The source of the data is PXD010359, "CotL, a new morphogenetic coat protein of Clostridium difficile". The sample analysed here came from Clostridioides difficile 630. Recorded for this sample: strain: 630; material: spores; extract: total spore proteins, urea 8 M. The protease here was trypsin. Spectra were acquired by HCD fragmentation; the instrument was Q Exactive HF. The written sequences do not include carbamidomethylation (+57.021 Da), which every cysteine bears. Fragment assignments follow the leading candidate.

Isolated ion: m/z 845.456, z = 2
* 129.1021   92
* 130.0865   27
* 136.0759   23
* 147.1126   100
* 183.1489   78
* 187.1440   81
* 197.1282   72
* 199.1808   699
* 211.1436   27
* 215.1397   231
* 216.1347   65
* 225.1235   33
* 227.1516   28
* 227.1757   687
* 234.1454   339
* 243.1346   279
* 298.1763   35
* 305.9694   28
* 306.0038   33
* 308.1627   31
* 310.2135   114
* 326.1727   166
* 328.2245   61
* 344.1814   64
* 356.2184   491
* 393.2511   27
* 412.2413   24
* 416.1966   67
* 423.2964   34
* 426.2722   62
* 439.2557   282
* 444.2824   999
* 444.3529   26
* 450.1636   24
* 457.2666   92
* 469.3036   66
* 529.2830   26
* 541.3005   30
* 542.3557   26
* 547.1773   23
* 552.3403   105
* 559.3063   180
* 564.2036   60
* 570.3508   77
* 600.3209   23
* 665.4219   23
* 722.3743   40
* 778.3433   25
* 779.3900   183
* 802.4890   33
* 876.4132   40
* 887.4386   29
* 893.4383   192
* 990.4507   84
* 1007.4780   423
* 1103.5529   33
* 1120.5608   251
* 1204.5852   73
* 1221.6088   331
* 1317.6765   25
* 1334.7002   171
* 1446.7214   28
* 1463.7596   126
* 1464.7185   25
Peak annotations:
147.1126 y1 +K
234.1454 y2 +S
444.2824 y4 +PI
559.3063 y5 +D
722.3743 y6 +Y
779.3900 y7 +G
893.4383 y8 +N
1007.4780 y9 +N
1120.5608 y10 +L
1221.6088 y11 +T
1334.7002 y12 +L
1463.7596 y13 +E
227.1757 b2 +IL
356.2184 b3 +E
469.3036 b4 +L
570.3508 b5 +T
129.1021 y1-H2O
130.0865 y1-NH3
216.1347 y2-H2O
426.2722 y4-H2O
541.3005 y5-H2O
876.4132 y8-NH3
990.4507 y9-NH3
1103.5529 y10-NH3
1204.5852 y11-NH3
1317.6765 y12-NH3
1446.7214 y13-NH3
552.3403 b5-H2O
665.4219 b6-H2O
199.1808 a2
328.2245 a3
542.3557 a5
183.1489 int PI-CO
187.1440 int LT-CO
197.1282 int LT-H2O
211.1436 int PI
215.1397 int LT
225.1235 int LE-H2O
243.1346 int LE
298.1763 int PIS
326.1727 int DPI
344.1814 int ELT
450.1636 int NGYD
457.2666 int LELT
136.0759 imm Y
Best hit: ILELTLNNGYDPISK
Assignment confidence: confident, 99%
Mods: none
Cleavages seen: 12 of 14
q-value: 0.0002
Measured neutral mass: 1688.897 Da
Residues whose order the peaks leave open: P12-I13